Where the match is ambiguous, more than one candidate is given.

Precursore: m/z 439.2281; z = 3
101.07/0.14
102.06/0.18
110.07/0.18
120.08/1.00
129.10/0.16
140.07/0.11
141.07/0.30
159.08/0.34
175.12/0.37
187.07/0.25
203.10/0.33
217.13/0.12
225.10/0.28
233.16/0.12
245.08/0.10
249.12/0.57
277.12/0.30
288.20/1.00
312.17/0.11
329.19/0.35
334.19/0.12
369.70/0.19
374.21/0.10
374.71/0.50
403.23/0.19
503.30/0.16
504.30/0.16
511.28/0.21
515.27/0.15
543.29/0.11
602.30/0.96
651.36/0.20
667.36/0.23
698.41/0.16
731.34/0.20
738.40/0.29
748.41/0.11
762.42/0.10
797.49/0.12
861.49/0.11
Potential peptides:
#1 TESHVM(ox)LVDLR, secure, 99%
Chemical formula: C55H94N16O19S
Calculated monoisotopic mass: 1314.6602 Da
Mass error: +1.7 ppm
Explained intensity: 25%
Bond coverage: 6 of 10
Taxon: Burkholderia thailandensis
Observed mass: 1314.662 Da
Residues the ladder does not order: T1-E2, S3-H4, M6-V8
Annotated peaks:
mz,ion
288.20,y2
175.12,y1
203.10,a2
403.23,y3
110.07,Imm-H
102.06,Imm-E
797.49,y7-CH4SO
861.49,y7
543.29,y9++
762.42,y6

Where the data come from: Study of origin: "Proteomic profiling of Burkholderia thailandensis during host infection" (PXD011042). The study's record names Homo sapiens and Burkholderia thailandensis. Conditions of this sample: extract: total lysate (input); fraction: gel band 9. The proteins underwent trypsin digestion. The data come from Q Exactive.